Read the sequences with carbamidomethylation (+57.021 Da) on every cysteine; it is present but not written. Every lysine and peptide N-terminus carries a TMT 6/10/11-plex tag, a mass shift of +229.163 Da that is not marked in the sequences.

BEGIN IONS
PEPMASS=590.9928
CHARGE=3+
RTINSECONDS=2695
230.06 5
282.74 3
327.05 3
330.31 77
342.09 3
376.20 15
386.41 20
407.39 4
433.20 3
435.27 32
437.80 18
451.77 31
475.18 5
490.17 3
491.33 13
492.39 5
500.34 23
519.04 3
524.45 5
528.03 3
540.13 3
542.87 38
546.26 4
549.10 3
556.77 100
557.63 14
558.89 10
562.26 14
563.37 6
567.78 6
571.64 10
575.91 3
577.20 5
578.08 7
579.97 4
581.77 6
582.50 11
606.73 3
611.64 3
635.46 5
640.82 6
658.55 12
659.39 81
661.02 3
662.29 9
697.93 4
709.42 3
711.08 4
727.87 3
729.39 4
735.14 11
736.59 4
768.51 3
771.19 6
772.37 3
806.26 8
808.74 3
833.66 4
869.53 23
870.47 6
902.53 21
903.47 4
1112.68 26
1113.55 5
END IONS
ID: HEQFMPIPADK (99%)
Calculated monoisotopic mass: 1769.9540 Da
Precursor error: +1.4 ppm
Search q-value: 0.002
From protein: Protein PRRC2C (Prrc2c, Q3TLH4)
Protein positions: 1367-1377
Species: Mus musculus
Neutral mass: 1769.957 Da
Peak labels:
556.77  b(7) 2+
659.39  y(4)
330.31  y(4) 2+
435.27  y(6) 2+
451.77  b(5) 2+
1112.68  b(7)
869.53  y(6)
500.34  b(6) 2+
902.53  b(5)
386.41  b(4) 2+
376.20  y(1)
562.26  y(3)
491.33  y(2)
640.82  b(9) 2+
870.47  y(6) isotope
563.37  y(3) isotope
492.39  y(2) isotope
1113.55  b(7) isotope
903.47  b(5) isotope

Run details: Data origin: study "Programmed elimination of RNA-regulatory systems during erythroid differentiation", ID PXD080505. Species listed for the study: Homo sapiens and Mus musculus. Experimental condition: material: sorted blood reticulocytes; method: TMT multiplexed, SPS-MS3 with FAIMS; fraction: BPRP fraction 06. Cleavage enzyme: trypsin. MS2 fragmentation method: CID. Expect fragment mass errors of up to 0.5 m/z.